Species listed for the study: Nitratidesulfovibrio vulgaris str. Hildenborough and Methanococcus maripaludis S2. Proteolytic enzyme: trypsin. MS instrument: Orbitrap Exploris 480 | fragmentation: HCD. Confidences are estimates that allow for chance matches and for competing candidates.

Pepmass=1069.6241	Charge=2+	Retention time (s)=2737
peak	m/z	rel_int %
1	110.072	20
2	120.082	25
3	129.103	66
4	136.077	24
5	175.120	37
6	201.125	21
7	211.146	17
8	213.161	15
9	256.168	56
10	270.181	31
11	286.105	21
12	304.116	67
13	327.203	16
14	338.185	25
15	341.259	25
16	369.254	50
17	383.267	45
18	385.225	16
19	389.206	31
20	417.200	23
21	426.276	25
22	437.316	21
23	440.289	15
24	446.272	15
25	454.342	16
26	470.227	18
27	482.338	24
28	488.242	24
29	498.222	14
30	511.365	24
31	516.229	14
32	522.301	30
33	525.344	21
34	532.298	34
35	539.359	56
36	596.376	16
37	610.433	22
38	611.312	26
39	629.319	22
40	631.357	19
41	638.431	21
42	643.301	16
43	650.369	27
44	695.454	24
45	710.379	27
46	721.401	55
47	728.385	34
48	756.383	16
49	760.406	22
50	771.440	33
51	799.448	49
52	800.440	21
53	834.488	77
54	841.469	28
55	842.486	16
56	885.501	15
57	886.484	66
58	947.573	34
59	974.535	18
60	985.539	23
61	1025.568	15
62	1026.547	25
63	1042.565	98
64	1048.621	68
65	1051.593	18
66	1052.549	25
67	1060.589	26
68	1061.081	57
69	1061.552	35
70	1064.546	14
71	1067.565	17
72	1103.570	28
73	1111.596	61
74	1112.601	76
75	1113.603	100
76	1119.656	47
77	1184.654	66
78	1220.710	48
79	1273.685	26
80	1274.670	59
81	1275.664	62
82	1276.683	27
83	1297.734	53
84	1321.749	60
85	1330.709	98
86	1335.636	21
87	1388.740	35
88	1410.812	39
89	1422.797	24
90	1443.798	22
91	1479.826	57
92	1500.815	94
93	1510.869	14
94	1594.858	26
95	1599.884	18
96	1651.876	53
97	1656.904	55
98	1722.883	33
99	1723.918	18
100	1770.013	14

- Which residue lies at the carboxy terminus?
  It is lysine (K).

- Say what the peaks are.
  110.072 -> immonium H; 120.082 -> immonium F; 129.103 -> a2; 256.168 -> b3; 327.203 -> internal LGVG; 341.259 -> a4; 369.254 -> b4; 383.267 -> internal GVLL; 385.225 -> y3; 454.342 -> a5; 482.338 -> b5; 511.365 -> a6; 532.298 -> y4; 539.359 -> b6; 610.433 -> a7; 631.357 -> y5; 638.431 -> b7; 695.454 -> b8; 760.406 -> y6; 800.440 -> y15^2; 885.501 -> y17^2; 974.535 -> y8; 1103.570 -> y9; 1273.685 -> y11; 1330.709 -> y12; 1443.798 -> y13; 1500.815 -> y14; 1599.884 -> y15; 1656.904 -> y16; 1770.013 -> y17

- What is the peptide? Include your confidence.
  VGVLLGVGLGGLETIEVFHTK, almost certain, 99%

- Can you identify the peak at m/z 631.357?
  Peak m/z 631.357 -> y5: the last 5 residues (VFHTK), charge 1+.